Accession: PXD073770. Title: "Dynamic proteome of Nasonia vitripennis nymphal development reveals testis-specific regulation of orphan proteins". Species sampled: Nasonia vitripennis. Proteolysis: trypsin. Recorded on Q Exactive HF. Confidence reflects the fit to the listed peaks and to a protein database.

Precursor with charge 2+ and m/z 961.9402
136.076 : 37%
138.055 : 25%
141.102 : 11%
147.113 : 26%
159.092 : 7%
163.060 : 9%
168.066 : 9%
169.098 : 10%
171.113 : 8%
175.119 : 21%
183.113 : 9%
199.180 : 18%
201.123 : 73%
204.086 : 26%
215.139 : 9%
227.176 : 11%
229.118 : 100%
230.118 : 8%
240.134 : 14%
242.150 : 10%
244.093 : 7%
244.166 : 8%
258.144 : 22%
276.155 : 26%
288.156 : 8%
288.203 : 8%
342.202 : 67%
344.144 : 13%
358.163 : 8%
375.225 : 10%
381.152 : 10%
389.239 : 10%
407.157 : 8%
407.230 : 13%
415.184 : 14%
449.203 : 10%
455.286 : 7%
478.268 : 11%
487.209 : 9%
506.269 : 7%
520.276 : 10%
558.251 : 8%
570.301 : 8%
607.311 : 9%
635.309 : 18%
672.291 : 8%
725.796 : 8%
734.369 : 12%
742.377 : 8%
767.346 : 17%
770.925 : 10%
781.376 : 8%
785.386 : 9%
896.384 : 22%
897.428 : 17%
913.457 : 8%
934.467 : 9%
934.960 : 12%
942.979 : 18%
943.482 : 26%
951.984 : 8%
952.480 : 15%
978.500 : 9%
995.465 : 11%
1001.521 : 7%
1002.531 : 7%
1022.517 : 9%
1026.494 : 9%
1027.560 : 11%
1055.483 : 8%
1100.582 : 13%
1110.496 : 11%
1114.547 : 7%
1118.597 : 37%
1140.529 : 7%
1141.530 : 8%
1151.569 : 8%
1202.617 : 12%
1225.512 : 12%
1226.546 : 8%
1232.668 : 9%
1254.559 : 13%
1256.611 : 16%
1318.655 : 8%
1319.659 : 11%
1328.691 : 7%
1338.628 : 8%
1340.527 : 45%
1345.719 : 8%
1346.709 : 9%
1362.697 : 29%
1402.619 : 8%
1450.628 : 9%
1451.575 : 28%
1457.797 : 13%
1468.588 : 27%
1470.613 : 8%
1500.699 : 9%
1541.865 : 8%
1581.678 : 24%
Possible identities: {"DIIIQDDDVEC[+57.0215]TMVEK": "almost certain"}
Modifications: carbamidomethylation on C11
Chemical formula: C79H131N19O32S2
Monoisotopic mass: 1921.8649 Da
Mass error: +0.5 ppm
Protein: Protein kinase C (100116629, A0A7M7LQG2)
Peak annotations: 147.113 (y1), 201.123 (a2), 229.118 (b2), 258.144 (y2-H2O), 276.155 (y2), 342.202 (b3), 344.144 (int(DVE)), 375.225 (y3), 455.286 (b4), 506.269 (y4), 607.311 (y5), 725.796 (y12-H2O 2+), 767.346 (y6), 896.384 (y7), 995.465 (y8), 1225.512 (y10), 1340.527 (y11), 1451.575 (y12-NH3), 1468.588 (y12), 1581.678 (y13)